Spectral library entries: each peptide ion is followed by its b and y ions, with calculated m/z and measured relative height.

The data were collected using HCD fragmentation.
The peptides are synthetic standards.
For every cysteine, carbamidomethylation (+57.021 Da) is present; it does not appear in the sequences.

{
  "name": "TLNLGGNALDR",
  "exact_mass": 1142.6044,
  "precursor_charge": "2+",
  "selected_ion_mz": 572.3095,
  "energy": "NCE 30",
  "ms2": [[175.119, 9, "y1"], [215.139, 27, "b2"], [290.146, 4, "y2"], [329.182, 29, "b3"], [403.230, 4, "y3"], [408.222, 2, "y8^2+"], [442.266, 4, "b4"], [465.244, 3, "y9^2+"], [474.267, 4, "y4"], [588.310, 4, "y5"], [645.331, 19, "y6"], [702.353, 100, "y7"], [815.437, 30, "y8"], [929.480, 66, "y9"]]
}

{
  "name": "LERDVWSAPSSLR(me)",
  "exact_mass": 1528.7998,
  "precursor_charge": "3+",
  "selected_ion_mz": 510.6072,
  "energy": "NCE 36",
  "ms2": [[189.135, 16, "y1"], [287.171, 38, "y5^2+"], [302.219, 1, "y2"], [389.251, 11, "y3"], [399.235, 1, "b3"], [400.208, 3, "b6^2+"], [443.725, 5, "b7^2+"], [476.283, 42, "y4"], [514.262, 16, "b4"], [573.336, 100, "y5"], [613.330, 16, "b5"], [644.373, 11, "y6"], [731.405, 15, "y7"], [799.410, 9, "b6"], [886.442, 12, "b7"], [957.479, 9, "b8"]]
}

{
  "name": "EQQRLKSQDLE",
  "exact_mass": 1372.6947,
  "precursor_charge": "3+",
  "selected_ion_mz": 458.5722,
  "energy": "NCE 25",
  "ms2": [[148.060, 98, "y1"], [258.108, 7, "b2"], [261.145, 10, "y2"], [360.182, 5, "y6^2+"], [499.773, 7, "b8^2+"], [557.286, 100, "b9^2+"], [558.804, 9, "y9^2+"], [613.828, 13, "b10^2+"], [655.352, 10, "b5"], [783.447, 7, "b6"]]
}

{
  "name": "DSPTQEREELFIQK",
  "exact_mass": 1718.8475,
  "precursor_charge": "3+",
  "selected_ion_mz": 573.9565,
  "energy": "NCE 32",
  "ms2": [[147.113, 21, "y1"], [203.066, 33, "b2"], [275.171, 21, "y2"], [388.255, 13, "y3"], [531.801, 4, "y8^2+"], [535.324, 10, "y4"], [596.322, 16, "y9^2+"], [648.408, 6, "y5"], [660.351, 36, "y10^2+"], [710.875, 76, "y11^2+"], [759.402, 100, "y12^2+"], [777.451, 1, "y6"]]
}

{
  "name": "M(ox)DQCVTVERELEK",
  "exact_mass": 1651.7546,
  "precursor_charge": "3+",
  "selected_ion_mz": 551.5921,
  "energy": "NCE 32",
  "ms2": [[147.113, 39, "y1"], [263.070, 22, "b2"], [276.155, 12, "y2"], [337.695, 8, "y5^2+"], [389.239, 8, "y3"], [391.128, 15, "b3"], [402.217, 11, "y6^2+"], [451.751, 24, "y7^2+"], [502.275, 100, "y8^2+"], [551.159, 6, "b4"], [551.809, 68, "y9^2+"], [631.824, 98, "y10^2+"], [650.227, 2, "b5"], [674.383, 9, "y5"], [695.853, 46, "y11^2+"], [753.367, 54, "y12^2+"], [803.426, 18, "y6"], [902.494, 15, "y7"], [1003.542, 32, "y8"], [1102.610, 10, "y9"], [1262.641, 5, "y10"], [1377.614, 1, "b11"]]
}

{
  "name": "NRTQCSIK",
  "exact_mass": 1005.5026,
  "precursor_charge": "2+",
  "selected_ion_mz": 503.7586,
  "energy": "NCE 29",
  "ms2": [[147.113, 91, "y1"], [260.197, 21, "y2"], [271.151, 4, "b2"], [330.648, 11, "b5^2+"], [347.229, 7, "y3"], [374.164, 12, "b6^2+"], [500.258, 16, "b4"], [507.260, 12, "y4"], [660.288, 19, "b5"], [736.366, 17, "y6"], [747.320, 99, "b6"], [860.404, 100, "b7"]]
}

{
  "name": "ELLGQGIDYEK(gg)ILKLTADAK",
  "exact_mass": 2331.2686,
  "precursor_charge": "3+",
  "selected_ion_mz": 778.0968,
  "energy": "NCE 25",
  "ms2": [[147.113, 2, "y1"], [218.150, 17, "y2"], [243.134, 31, "b2"], [356.218, 5, "b3"], [413.239, 2, "b4"], [430.266, 3, "y8^2+"], [505.262, 3, "y5"], [541.298, 6, "b5"], [598.320, 2, "b6"], [618.346, 4, "y6"], [711.404, 1, "b7"], [737.383, 1, "b12^2+"], [746.441, 3, "y7"], [753.930, 8, "y12^2+"], [811.443, 25, "y13^2+"], [859.525, 2, "y8"], [867.985, 11, "y14^2+"], [896.496, 91, "y15^2+"], [960.525, 16, "y16^2+"], [989.036, 100, "y17^2+"], [1045.578, 53, "y18^2+"], [1058.070, 9, "b18^2+"], [1118.536, 2, "b10"]]
}

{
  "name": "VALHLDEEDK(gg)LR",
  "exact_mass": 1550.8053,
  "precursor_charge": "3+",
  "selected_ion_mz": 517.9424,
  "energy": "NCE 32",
  "ms2": [[171.113, 45, "b2"], [175.119, 56, "y1"], [265.674, 6, "y3^2+"], [288.203, 64, "y2"], [323.188, 16, "y4^2+"], [325.187, 10, "b6^2+"], [421.256, 28, "b4"], [530.341, 58, "y3"], [534.340, 14, "b5"], [566.286, 4, "y8^2+"], [634.815, 100, "y9^2+"], [645.368, 89, "y4"], [649.367, 38, "b6"], [689.354, 13, "b11^2+"], [691.357, 36, "y10^2+"], [726.876, 78, "y11^2+"], [774.410, 42, "y5"], [778.409, 39, "b7"], [903.453, 21, "y6"], [907.452, 10, "b8"], [1018.480, 68, "y7"], [1022.479, 7, "b9"], [1131.564, 61, "y8"]]
}